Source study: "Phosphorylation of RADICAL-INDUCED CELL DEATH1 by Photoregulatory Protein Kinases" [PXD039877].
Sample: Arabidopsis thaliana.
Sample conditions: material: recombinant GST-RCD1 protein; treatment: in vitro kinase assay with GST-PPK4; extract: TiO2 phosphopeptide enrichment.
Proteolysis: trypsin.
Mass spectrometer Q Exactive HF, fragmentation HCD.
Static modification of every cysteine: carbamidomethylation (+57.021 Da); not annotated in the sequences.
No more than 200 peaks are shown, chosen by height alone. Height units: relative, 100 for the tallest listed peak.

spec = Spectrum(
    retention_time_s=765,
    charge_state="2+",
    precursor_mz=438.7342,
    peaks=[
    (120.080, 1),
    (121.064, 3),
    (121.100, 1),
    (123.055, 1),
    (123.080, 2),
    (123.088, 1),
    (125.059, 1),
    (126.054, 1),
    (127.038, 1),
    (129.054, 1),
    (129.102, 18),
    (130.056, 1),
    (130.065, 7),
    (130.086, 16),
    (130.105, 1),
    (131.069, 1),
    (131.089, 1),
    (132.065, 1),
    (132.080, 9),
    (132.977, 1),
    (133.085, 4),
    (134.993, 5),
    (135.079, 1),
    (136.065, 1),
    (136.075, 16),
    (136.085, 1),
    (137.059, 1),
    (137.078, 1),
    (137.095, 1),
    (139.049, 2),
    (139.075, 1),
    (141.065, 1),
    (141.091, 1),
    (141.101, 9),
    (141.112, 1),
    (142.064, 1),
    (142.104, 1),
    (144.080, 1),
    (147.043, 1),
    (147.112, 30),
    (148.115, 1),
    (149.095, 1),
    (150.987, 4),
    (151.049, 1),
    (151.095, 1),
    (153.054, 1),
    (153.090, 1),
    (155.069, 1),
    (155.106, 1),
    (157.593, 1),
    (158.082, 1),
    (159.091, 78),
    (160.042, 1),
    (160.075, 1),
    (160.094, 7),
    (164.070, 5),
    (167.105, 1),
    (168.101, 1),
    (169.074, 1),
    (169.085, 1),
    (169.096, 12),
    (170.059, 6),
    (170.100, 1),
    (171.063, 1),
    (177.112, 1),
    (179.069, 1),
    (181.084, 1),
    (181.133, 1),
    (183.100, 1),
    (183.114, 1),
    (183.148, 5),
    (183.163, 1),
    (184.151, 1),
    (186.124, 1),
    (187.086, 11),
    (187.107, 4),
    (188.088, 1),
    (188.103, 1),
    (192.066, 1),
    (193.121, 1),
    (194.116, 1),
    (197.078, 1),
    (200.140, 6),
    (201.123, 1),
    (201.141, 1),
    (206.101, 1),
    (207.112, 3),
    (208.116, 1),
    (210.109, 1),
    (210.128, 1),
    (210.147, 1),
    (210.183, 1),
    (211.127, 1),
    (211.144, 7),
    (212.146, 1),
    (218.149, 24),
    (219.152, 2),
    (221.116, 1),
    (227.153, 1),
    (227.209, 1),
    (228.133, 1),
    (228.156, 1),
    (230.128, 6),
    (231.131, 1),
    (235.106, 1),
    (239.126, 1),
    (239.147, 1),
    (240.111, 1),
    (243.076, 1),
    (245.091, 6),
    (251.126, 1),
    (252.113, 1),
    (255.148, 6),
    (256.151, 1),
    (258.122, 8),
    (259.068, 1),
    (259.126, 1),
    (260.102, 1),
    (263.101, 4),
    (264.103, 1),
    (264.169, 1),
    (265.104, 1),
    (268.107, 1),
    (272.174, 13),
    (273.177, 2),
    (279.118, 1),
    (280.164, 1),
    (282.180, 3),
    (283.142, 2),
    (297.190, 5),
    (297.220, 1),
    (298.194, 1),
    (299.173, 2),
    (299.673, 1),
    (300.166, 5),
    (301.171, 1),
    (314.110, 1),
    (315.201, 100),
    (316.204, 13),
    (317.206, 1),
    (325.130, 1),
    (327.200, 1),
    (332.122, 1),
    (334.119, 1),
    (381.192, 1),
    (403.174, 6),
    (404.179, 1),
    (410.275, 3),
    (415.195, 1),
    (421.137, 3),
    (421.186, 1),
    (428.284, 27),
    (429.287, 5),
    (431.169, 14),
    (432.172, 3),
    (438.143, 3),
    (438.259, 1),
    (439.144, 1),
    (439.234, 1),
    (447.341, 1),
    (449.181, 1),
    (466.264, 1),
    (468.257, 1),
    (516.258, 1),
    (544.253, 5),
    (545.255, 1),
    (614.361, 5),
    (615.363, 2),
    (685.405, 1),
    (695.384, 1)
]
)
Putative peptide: (fo)-YAWLPAK [fairly confident]
Modified residues: formylation on the N-terminus
Chemical formula: C44H61N9O10
Calculated mass: 875.4541 Da
Mass error: -0.3 ppm
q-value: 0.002
Residues whose order the peaks leave open: none
Identified fragments:
y3+ 315.201
immonium W 159.091
y1+ 147.112
y4+ 428.284
y2+ 218.149
y1-H2O+ 129.102
y1-NH3+ 130.086
immonium Y 136.075
b3-H2O+ 431.169
y3+ isotope 316.204
internal-WL-CO 272.174
internal-PA 169.096
internal-PA-CO 141.101
internal-AW 258.122
immonium W isotope 160.094
internal-LP 211.144
y2-H2O+ 200.140
internal-AW-CO 230.128
b2-H2O+ 245.091
internal-LP-CO 183.148
y3-H2O+ 297.190
a1+ 164.070
b4-H2O+ 544.253
y5+ 614.361
internal-WL 300.166
y4+ isotope 429.287
b2+ 263.101
y4-H2O+ 410.275
b3-H2O+ isotope 432.172
internal-LPA 282.180
y5-NH3++ 299.173
y5+ isotope 615.363
internal-WL-CO isotope 273.177
y2+ isotope 219.152
y1+ isotope 148.115
a3+ 421.186
y5-NH3++ isotope 299.673
a2+ 235.106
y6+ 685.405
b4-H2O+ isotope 545.255
b3+ 449.181
internal-AW isotope 259.126
internal-LP isotope 212.146
immonium Y isotope 137.078
internal-WL isotope 301.171
internal-PA isotope 170.100
internal-AWLP 468.257
y2-H2O+ isotope 201.141
y2-NH3+ 201.123
y3-H2O+ isotope 298.194
internal-LP-CO isotope 184.151
internal-AW-CO isotope 231.131
b1+ 192.066
y3+ 2nd isotope 317.206
internal-PA-CO isotope 142.104
b2+ isotope 264.103
y1-NH3+ isotope 131.089